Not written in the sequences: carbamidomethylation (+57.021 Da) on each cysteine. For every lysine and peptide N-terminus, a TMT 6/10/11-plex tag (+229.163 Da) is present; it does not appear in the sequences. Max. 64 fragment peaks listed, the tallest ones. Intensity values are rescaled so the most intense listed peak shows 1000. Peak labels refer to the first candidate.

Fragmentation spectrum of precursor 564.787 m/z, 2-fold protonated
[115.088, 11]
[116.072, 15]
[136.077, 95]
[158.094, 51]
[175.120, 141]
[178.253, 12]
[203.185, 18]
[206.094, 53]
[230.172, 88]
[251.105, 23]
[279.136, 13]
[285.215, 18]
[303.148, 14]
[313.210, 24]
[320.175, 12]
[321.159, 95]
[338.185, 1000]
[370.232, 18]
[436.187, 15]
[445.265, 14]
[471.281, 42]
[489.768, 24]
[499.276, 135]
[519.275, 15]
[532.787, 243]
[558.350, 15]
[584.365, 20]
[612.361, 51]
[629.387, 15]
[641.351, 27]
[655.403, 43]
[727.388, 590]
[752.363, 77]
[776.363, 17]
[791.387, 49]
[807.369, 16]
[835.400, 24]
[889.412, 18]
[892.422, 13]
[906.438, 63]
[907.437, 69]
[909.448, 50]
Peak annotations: y1 = 175.120; y2 = 338.185; y6 = 752.363; b5 = 791.387; y1-NH3 = 158.094; y2-H2O = 320.175; y2-NH3 = 321.159; y3-NH3 = 436.187; immonium Y = 136.077; tag ion = 230.172
Leading candidate: M(+15.99)GEIDYR, 95%
Mods: oxidation on M1 | Chemical formula: C45[13C]4H78N11[15N]O16S | Theoretical neutral mass: 1127.5484 Da | Explained intensity: 49% | Cleavages seen: 3 of 6 | Protein: Hydantoinase/oxoprolinase (Dhaf_2734, B8FWE8) | Residues: 102-108 | Observed mass: 1127.559 Da | Residues whose order the peaks leave open: G2-D5

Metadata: Sample origin: Desulfitobacterium hafniense DCB-2. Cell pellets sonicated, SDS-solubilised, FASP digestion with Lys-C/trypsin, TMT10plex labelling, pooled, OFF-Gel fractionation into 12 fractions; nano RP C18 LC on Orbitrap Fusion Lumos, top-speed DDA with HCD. Conditions of this sample: strain: DCB-2; material: cells; extract: OFF-Gel peptide fraction; fraction: 01. Cleaved with trypsin. How were the spectra acquired? On Orbitrap Fusion Lumos, using HCD.